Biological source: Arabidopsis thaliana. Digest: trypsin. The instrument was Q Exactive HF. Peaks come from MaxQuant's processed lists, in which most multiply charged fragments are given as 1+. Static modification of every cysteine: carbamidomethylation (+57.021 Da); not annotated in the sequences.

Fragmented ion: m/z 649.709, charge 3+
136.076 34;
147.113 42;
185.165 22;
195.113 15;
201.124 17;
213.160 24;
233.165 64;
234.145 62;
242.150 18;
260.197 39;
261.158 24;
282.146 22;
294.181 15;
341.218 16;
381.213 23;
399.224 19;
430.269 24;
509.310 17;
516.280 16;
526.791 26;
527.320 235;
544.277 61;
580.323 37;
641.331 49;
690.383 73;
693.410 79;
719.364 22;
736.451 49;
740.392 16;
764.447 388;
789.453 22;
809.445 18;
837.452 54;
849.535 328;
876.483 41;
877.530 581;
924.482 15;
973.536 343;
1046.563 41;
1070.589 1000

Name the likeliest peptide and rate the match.
RLFYLALPPSVYPPVSK
Probability: 0.99
Alternatives: none found

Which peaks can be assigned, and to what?
147.11: y1, 234.15: y2, 430.27: y4, 527.32: y5, 690.38: y6, 789.45: y7, 876.48: y8, 973.54: y9, 1070.59: y10, 580.32: b4, 693.41: b5, 764.45: b6, 877.53: b7, 509.31: y5-H2O, 526.79: y10-H2O²⁺, 736.45: a6, 849.54: a7, 195.11: int(PP), 233.17: int(LF-CO), 261.16: int(LF), 282.15: int(PPS), 294.18: int(PPV), 381.21: int(PPSV), 544.28: int(PPSVY), 641.33: int(PPSVYP), 136.08: Imm-Y

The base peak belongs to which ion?
The ion y10 accounts for m/z 1070.589: the last 10 residues (PPSVYPPVSK), charge 1+.